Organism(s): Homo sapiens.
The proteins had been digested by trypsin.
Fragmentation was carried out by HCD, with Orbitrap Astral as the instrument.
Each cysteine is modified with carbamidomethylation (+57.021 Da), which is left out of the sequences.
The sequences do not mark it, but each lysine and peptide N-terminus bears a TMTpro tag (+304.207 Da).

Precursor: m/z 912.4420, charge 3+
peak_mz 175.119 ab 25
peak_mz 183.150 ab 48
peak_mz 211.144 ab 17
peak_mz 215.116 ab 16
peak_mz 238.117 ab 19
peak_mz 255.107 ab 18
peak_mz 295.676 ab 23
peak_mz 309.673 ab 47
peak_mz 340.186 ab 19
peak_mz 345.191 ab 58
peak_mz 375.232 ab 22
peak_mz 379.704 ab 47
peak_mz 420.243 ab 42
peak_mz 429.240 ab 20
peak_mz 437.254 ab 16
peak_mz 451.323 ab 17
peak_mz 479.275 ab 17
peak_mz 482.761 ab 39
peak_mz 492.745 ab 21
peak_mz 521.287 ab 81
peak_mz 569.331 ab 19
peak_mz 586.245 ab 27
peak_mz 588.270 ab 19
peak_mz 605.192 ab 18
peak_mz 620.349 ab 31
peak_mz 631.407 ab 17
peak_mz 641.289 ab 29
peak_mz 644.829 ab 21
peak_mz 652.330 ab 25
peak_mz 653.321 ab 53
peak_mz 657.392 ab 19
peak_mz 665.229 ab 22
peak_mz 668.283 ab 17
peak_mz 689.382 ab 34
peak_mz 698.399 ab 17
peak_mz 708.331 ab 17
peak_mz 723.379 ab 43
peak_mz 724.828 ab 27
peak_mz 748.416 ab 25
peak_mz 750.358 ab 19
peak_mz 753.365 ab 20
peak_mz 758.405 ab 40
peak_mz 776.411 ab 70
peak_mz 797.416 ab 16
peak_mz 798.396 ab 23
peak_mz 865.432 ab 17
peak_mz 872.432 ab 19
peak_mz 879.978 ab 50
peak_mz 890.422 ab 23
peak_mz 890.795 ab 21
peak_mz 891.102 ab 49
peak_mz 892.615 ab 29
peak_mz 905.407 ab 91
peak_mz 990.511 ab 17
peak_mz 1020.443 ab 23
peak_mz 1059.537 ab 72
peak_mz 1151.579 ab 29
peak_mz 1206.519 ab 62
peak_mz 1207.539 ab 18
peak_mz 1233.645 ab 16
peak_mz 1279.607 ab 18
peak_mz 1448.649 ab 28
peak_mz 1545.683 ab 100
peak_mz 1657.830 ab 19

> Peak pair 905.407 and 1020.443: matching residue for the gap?
The gap equals 115.036 and corresponds to aspartate (D), which has a residue mass of 115.027.

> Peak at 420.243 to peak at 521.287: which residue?
It works out to 101.044, which fits threonine (T) (residue mass 101.048).

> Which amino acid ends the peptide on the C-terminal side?
R (arginine).

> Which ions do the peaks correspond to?
y1 175.12
int. IP-28 183.15
int. IP 211.14
int. PLE 340.19
y3 375.23
b1 420.24
b2 521.29
y5 653.32
y10^2 668.28
b4 689.38
y11^2 724.83
a5 748.42
b5-18 758.41
b5 776.41
y7 905.41
b7 990.51
y8 1020.44
b8-18 1059.54
y9 1206.52
y11 1448.65
y12 1545.68

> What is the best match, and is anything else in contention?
{"DTPASVDSIPLEWDHDYDLSR": 0.99}

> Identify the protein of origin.
Nesprin-1 (SYNE1, Q8NF91), residues 8273 to 8293.

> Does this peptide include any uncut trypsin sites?
Zero missed sites.